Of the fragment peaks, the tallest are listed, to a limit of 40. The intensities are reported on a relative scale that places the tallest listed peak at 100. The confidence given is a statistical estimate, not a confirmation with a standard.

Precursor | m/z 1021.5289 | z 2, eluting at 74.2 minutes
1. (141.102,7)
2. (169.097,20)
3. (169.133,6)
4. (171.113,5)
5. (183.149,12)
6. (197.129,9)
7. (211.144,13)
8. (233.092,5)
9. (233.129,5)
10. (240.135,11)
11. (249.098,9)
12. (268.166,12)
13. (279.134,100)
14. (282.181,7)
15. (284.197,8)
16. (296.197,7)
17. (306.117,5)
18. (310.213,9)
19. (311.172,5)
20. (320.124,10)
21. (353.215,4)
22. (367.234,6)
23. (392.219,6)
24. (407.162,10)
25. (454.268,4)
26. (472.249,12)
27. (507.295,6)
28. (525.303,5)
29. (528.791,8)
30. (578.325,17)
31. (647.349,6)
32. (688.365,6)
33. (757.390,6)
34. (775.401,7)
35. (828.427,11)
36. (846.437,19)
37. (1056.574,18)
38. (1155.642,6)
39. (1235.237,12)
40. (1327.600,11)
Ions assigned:
y2+ 279.13
b2+ 169.10
b9+ 846.44
b11+ 1056.57
internal-PI 211.14
b3+ 268.17
internal-PI-CO 183.15
b9-H2O+ 828.43
internal-PIV 310.21
internal-PV 197.13
a2+ 141.10
b8+ 775.40
internal-PVV 296.20
internal-API 282.18
b4+ 367.23
internal-PV-CO 169.13
b12+ 1155.64
b7+ 688.37
y3+ 392.22
b8-H2O+ 757.39
b6-H2O+ 507.30
b6+ 525.30
b5+ 454.27
Rank 1: APVVSAYSAPIVSSYSALPY
Match confidence: 0.99
Modified residues: none | Elemental formula: C96H144N20O29 | Calculated monoisotopic mass: 2041.0408 Da | Mass error: +1.2 ppm | Explained intensity: 68% | Cleavages seen: 12 of 19 | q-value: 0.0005 | Source protein: Uncharacterized protein (HERILL_LOCUS4050, A0A7R8UHV2) | Precursor neutral mass: 2041.043 Da | Order not shown by the fragments: A1-P2, P10-I11, S13-A17, P19-Y20

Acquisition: The sample was prepared from Hermetia illucens. Whole larvae collected 24 h after injection were ground in liquid nitrogen and lysed in 8 M urea with protease inhibitor, sonicated and centrifuged; peptides were collected by ultrafiltration and analysed by EASY-nLC 1200 nanoLC-MS/MS on a Q Exactive HF-X. Sample details: material: whole larvae; time: fifth-instar larvae, 24 h after challenge; treatment: untreated control; extract: 8 M urea lysate, ultrafiltration filtrate (peptides). No protease step here; the peptides were measured undigested. Recorded with HCD fragmentation (instrument: Q Exactive HF-X).